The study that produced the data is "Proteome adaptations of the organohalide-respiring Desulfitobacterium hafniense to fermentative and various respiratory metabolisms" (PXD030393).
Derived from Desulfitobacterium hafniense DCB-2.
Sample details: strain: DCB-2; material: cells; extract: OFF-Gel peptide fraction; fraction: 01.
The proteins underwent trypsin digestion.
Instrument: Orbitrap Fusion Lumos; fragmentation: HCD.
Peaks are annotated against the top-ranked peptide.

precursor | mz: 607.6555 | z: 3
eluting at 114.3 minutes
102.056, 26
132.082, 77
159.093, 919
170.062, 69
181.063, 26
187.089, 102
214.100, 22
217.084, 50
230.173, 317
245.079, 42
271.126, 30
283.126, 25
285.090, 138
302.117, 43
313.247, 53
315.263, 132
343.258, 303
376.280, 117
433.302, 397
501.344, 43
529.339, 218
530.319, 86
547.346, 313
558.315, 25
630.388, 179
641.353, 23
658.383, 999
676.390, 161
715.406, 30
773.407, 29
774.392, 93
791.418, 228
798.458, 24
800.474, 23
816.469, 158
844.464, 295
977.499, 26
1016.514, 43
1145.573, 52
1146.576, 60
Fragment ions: 658.383 = b3; 159.093 = imm(W); 433.302 = y2; 230.173 = intact tag; 547.346 = y3; 343.258 = b1; 844.464 = b4; 791.418 = y5; 529.339 = b2; 630.388 = a3; 676.390 = y4; 816.469 = a4; 315.263 = a1; 376.280 = y1; 774.392 = y5-17; 530.319 = y3-17; 1146.576 = b6 iso1; 1145.573 = b6; 217.084 = DE-28 internal; 302.117 = WD internal; 501.344 = a2; 245.079 = DE internal; 773.407 = y5-18; 102.056 = imm(E); 977.499 = y6
First choice: [TMT6plex]-IWEWWDENGK[TMT6plex]
Confidence in the match: almost certain, 99%
Calculated monoisotopic mass: 1819.9299 Da
Precursor error: +8.1 ppm
Intensity explained: 88%
Bonds covered: 9 of 9
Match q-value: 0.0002
Species: Desulfitobacterium hafniense
Stretches of unproven order: none